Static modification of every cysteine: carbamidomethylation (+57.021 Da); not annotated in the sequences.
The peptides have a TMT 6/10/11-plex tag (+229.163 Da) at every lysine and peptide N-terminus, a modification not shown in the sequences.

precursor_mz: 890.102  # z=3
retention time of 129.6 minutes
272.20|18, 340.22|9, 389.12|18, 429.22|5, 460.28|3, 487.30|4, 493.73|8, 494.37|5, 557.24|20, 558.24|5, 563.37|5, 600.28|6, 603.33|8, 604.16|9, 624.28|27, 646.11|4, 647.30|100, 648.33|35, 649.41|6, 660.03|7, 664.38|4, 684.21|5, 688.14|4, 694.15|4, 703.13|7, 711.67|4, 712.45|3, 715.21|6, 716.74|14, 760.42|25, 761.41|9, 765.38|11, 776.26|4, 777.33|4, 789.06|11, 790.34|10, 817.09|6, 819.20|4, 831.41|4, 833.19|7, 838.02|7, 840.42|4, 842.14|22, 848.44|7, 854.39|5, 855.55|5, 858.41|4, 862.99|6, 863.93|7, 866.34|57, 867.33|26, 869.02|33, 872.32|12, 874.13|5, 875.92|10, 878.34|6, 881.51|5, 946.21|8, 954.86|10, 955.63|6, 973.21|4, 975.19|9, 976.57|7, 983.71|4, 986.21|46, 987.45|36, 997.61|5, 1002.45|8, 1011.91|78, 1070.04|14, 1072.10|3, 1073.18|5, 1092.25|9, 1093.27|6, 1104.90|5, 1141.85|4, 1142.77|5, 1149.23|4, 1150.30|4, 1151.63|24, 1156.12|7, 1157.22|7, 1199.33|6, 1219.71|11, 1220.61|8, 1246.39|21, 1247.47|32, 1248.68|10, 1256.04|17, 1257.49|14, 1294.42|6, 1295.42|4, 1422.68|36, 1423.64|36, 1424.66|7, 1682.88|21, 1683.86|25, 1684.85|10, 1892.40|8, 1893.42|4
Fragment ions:
ion	m/z
y2	272.20
y5	647.30
y6	760.42
y8	986.21
y8++	493.73
y10	1246.39
y10++	624.28
y13++	789.06
b3	563.37
b4	664.38
b5	765.38
b6	866.34
b11	1422.68
b13	1682.88
b13++	842.14
b15++	954.86
b16++	1011.91
b20++	1247.47
y7-NH3	872.32
b6-H2O	848.44
b14-H2O++	881.51
a9	1151.63
y5 M+1	648.33
y6 M+1	761.41
b6 M+1	867.33
b11 M+1	1423.64
b13 M+1	1683.86
Best match: VYATTTPESDQPYPELPYDPR
Certainty: 99%
Other possibilities: none in contention
Modified residues: only the fixed ones
Cleavages seen: 11 of 20
Protein match: Protein NDNF (NDNF, Q8TB73)
Precursor neutral mass: 2667.284 Da
Residues whose order the peaks leave open: V1-A3, P7-E8, S9-Q11, P12-Y13, P14-E15, P17-D19

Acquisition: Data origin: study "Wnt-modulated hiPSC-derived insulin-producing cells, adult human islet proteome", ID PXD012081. Organism: Homo sapiens. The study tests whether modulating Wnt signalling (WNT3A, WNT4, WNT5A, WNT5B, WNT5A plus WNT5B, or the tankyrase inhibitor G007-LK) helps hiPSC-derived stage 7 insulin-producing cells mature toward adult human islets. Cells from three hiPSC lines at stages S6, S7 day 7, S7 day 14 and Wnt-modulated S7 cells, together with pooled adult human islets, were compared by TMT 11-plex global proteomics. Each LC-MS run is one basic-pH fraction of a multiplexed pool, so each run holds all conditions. The protein sample was treated with trypsin for digestion. MS/MS on Orbitrap Fusion, fragmentation by CID. Expect fragment mass errors of up to 0.5 m/z.